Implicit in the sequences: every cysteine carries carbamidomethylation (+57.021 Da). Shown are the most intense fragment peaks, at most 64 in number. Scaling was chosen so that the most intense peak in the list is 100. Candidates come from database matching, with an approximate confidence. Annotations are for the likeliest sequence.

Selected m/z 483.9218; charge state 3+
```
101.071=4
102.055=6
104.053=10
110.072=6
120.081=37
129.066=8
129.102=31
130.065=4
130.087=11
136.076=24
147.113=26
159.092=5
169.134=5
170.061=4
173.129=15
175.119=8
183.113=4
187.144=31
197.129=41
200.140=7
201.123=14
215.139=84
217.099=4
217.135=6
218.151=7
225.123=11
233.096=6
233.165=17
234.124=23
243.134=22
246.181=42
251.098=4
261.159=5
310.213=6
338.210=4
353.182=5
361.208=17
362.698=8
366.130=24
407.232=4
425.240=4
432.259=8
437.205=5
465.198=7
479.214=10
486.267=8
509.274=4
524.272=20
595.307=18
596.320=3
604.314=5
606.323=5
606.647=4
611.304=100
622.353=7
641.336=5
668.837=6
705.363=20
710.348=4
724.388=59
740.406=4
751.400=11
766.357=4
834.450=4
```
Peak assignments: 101.071 [imm Q] | 110.072 [imm H] | 120.081 [imm F] | 129.102 [y1-18] | 130.087 [y1-17] | 147.113 [y1] | 200.140 [y2-18] | 201.123 [y2-17] | 218.151 [y2] | 233.165 [a2] | 261.159 [b2] | 595.307 [y12^2] | 668.837 [y13^2] | 710.348 [b7] | 740.406 [y7]
Possible peptides:
- LFGGSFTHQASVAK | fairly high
Modifications: none
Calculated monoisotopic mass: 1448.7412 Da
Error: +1.6 ppm
Share of listed intensity explained: 21%
Measured neutral mass: 1448.744 Da
Residues the ladder does not order: G3-T7, H8-V12

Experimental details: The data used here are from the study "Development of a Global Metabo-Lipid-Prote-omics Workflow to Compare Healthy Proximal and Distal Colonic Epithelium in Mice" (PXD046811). Species: Mus musculus. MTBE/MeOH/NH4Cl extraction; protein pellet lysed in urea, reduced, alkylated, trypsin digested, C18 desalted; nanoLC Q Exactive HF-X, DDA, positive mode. Sample conditions: genotype: wild type; health: healthy. Proteolytic enzyme: trypsin. Data were collected with HCD fragmentation on Q Exactive HF-X.